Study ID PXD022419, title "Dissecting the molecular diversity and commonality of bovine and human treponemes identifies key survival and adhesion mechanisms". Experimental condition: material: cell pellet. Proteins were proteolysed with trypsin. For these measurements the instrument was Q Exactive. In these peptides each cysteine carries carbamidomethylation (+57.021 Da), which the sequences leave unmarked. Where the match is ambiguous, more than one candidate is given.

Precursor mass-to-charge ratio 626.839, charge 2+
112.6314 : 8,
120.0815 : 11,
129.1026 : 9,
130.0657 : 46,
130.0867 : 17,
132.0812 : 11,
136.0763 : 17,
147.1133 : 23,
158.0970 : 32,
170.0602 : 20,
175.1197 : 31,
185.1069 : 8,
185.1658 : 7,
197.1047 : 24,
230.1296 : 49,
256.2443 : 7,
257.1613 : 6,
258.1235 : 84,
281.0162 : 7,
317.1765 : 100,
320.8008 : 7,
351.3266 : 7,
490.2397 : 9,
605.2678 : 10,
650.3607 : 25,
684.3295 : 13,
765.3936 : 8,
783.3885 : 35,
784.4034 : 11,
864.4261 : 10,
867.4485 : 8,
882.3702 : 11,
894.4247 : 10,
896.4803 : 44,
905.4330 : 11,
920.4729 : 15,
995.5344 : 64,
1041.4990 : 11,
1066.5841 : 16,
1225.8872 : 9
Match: WAVIVASDNKK plus a sodium ion in place of a proton (+21.982 Da), site not determined
Probability correct: 0.90
Protein: Glutaconyl-CoA decarboxylase subunit alpha (HMPREF9195_01433, A0AA87TER5); Neutral mass: 1251.663 Da
Interpreted peaks: y1 (147.1133); y6 (684.3295); y7 (783.3885); y8 (896.4803); y9 (995.5344); y10 (1066.5841); b2 (258.1235); b8 (864.4261); y1-H2O (129.1026); y1-NH3 (130.0867); y7-H2O (765.3936); a2 (230.1296)